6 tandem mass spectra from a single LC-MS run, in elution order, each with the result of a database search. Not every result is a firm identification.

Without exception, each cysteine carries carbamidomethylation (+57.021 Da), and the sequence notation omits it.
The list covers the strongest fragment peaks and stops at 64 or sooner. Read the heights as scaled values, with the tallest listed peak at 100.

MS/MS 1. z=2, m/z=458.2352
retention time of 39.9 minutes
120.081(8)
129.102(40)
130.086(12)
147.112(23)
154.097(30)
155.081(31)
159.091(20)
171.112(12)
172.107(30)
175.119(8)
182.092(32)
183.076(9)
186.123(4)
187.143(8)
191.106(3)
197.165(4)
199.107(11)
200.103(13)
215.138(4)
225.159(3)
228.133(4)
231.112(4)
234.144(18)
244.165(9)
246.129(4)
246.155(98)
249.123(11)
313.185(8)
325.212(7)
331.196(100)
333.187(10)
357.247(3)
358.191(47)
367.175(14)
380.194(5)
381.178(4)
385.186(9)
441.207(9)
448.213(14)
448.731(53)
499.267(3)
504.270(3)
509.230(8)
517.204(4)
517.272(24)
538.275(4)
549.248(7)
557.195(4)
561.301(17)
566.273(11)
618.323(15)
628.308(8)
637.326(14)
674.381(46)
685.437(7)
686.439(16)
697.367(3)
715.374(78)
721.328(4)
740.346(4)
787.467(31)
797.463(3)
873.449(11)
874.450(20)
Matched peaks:
y1 +K: 147.112
y2 +S: 234.144
y3 +P: 331.196
y4 +W: 517.272
y5 +T: 618.323
y6 +P: 715.374
y6^2: 358.191
b2 +QA: 200.103
y1-18: 129.102
y1-17: 130.086
y3-18: 313.185
y4-18: 499.267
y6-18: 697.367
b2-18: 182.092
b2-17: 183.076
b4-18: 380.194
b4-17: 381.178
b5-18: 566.273
a2: 172.107
parent-18^2: 448.731
internal PT-28: 171.112
internal PT: 199.107
internal PTW-18: 367.175
internal PTW: 385.186
Imm-W: 159.091
Rank 1: QAPTWPSK via the M+1 peak 0.90
Modifications: none
Calculated monoisotopic mass: 913.4658 Da
Neutral mass: 914.456 Da (M+1 peak)
Order taken from the database: Q1-A2

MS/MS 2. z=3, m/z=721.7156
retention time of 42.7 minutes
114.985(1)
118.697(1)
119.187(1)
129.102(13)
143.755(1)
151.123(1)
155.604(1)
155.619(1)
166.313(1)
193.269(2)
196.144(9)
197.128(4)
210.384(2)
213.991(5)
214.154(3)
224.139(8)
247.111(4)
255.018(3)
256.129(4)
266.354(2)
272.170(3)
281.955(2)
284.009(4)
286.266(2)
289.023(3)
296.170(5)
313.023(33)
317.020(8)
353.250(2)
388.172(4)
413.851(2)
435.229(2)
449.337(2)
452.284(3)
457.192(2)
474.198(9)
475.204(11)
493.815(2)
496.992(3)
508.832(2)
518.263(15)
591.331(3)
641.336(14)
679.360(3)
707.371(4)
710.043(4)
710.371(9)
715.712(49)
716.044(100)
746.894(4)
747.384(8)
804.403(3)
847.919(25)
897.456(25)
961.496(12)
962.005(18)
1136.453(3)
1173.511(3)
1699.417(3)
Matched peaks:
y2 +PR: 272.170
y3 +Y: 435.229
y4 +R: 591.331
y4^2: 296.170
y8^2: 518.263
y12^2: 746.894
y13^2 +D: 804.403
y14^2 +S: 847.919
y15^2 +V: 897.456
y16^2 +K: 961.496
y16^3: 641.336
b2-18: 224.139
b4-17: 452.284
a2: 214.154
parent-18^3: 715.712
parent-17^3: 716.044
y16^2 M+1: 962.005
Rank 1: QLKVSDTKIDSIEDRYPR 0.99
Modifications: none
Calculated monoisotopic mass: 2162.1331 Da
Neutral mass: 2162.125 Da
Order taken from the database: Q1-L2, T7-D10, S11-D14, P17-R18

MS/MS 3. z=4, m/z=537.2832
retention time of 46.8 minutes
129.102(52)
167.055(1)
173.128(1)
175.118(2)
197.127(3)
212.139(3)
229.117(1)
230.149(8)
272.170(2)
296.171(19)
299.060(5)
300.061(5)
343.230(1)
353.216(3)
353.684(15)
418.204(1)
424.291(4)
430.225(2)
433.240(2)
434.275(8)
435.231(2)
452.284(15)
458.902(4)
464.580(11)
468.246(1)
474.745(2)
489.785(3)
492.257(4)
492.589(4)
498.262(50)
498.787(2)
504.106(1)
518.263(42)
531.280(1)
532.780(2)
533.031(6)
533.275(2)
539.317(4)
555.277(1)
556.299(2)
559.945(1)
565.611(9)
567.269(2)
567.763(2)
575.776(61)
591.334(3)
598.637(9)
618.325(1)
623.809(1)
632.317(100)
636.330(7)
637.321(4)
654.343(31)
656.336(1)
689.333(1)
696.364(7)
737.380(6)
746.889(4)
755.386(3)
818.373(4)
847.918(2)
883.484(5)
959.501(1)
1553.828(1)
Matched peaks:
y1 +R: 175.118
y2 +P: 272.170
y3 +Y: 435.231
y4 +R: 591.334
y4^2: 296.171
y5^2 +D: 353.684
y6^2 +E: 418.204
y7^2 +I: 474.745
y8^2 +S: 518.263
y9^2 +D: 575.776
y10^2 +I: 632.317
y11^2 +K: 696.364
y11^3: 464.580
y12^2 +T: 746.889
y12^3: 498.262
y14^2 +SD: 847.918
y14^3: 565.611
y15^3 +V: 598.637
b3 +[-17.0265]-QLK: 353.216
b4 +V: 452.284
b5 +S: 539.317
b6 +D: 654.343
b7 +T: 755.386
b8 +K: 883.484
b9^2 +I: 498.787
b10^2 +D: 556.299
y5-17: 689.333
y6-17: 818.373
y10-17^2: 623.809
b4-18: 434.275
b6-18: 636.330
b6-17: 637.321
b7-18: 737.380
b8-18^2: 433.240
b9-18^2: 489.785
a2: 197.127
a4: 424.291
parent-18^4: 532.780
internal TK-18: 212.139
internal ID: 229.117
internal TK: 230.149
internal TKI: 343.230
internal KVSD: 430.225
Rank 1: [-17.0265]-QLKVSDTKIDSIEDRYPR 0.99
Modifications: cyclisation to pyroglutamate on the N-terminus
Calculated monoisotopic mass: 2145.1066 Da
Neutral mass: 2145.104 Da
Order taken from the database: Q1-K3

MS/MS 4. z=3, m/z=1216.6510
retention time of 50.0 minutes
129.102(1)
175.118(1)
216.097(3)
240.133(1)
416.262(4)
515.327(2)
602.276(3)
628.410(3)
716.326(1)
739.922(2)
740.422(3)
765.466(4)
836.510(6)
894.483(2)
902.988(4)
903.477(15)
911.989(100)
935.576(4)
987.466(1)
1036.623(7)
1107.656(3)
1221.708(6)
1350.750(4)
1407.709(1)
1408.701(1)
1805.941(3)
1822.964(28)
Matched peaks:
y1 +R: 175.118
y4 +GAL: 416.262
y5 +V: 515.327
y6 +L: 628.410
y7 +H: 765.466
y8 +A: 836.510
y9 +V: 935.576
y10 +T: 1036.623
y11 +A: 1107.656
y12 +N: 1221.708
y13 +E: 1350.750
y14^2 +K: 739.922
y17 +NTE: 1822.964
y17^2: 911.989
y17-17: 1805.941
y17-18^2: 902.988
y17-17^2: 903.477
internal NT: 216.097
y14^2 M+1: 740.422
Rank 1: [+43.0058]-N[+0.9840]LTERVRESLRIWKNTEKENATVAHLVGALR 0.45; else [+43.0058]-NLTERVRESLRIWKN[+0.9840]TEKENATVAHLVGALR 0.30; else [+43.0058]-NLTERVRESLRIWKNTEKENATVAHLVGALR via the M+1 peak 0.15
Neutral mass: 3646.931 Da

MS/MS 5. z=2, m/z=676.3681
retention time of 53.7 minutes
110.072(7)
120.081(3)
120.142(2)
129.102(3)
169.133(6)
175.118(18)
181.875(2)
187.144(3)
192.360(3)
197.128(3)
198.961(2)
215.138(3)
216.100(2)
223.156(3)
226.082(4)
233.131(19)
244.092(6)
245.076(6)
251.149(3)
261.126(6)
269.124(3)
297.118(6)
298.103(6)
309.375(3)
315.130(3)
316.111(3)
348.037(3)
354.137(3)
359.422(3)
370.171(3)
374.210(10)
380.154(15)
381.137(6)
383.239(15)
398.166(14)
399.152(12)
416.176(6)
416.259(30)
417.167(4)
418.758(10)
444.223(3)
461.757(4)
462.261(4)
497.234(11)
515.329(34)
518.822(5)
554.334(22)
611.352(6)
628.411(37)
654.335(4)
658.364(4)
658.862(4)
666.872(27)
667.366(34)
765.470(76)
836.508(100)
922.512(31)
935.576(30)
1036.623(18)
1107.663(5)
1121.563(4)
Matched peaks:
y1 +R: 175.118
y4 +GAL: 416.259
y5 +V: 515.329
y6 +L: 628.411
y7 +H: 765.470
y7^2: 383.239
y8 +A: 836.508
y8^2: 418.758
y9 +V: 935.576
y10 +T: 1036.623
y11 +A: 1107.663
y11^2: 554.334
y12^2 +N: 611.352
b2 +EN: 244.092
b3 +A: 315.130
b4 +T: 416.176
b2-18: 226.082
b3-18: 297.118
b3-17: 298.103
b4-18: 398.166
b4-17: 399.152
b5-18: 497.234
a2: 216.100
parent-18^2: 666.872
parent-17^2: 667.366
internal HL-28: 223.156
internal HL: 251.149
Imm-H: 110.072
Rank 1: ENATVAHLVGALR via the M+1 peak 0.90
Modifications: none
Calculated monoisotopic mass: 1349.7415 Da
Neutral mass: 1350.722 Da (M+1 peak)
Order taken from the database: G10-L12

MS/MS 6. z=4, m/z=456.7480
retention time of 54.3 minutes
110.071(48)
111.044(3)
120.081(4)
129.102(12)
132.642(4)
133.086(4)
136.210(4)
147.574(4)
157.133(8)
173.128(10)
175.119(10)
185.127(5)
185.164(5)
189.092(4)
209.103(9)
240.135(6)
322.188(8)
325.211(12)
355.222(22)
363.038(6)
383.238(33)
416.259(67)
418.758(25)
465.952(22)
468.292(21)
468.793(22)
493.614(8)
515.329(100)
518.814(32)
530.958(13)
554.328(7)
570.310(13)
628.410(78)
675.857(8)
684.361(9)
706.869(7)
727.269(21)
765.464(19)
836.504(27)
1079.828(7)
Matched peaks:
y1 +R: 175.119
y4 +GAL: 416.259
y5 +V: 515.329
y6 +L: 628.410
y7 +H: 765.464
y7^2: 383.238
y8 +A: 836.504
y8^2: 418.758
y9^2 +V: 468.292
y10^2 +T: 518.814
y11^2 +A: 554.328
y14^3 +KEN: 493.614
y16^3 +TE: 570.310
internal AL-28: 157.133
internal AL: 185.127
internal AH: 209.103
internal AHL: 322.188
Imm-H: 110.071
y9^2 M+1: 468.793
Rank 1: NTEKENATVAHLVGALR via the M+1 peak 0.90
Modifications: none
Calculated monoisotopic mass: 1821.9697 Da
Neutral mass: 1822.963 Da (M+1 peak)
Order taken from the database: T2-E3, K4-N6, G14-L16

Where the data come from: Sample species: Homo sapiens. Proteins were digested with trypsin. Fragmented by HCD.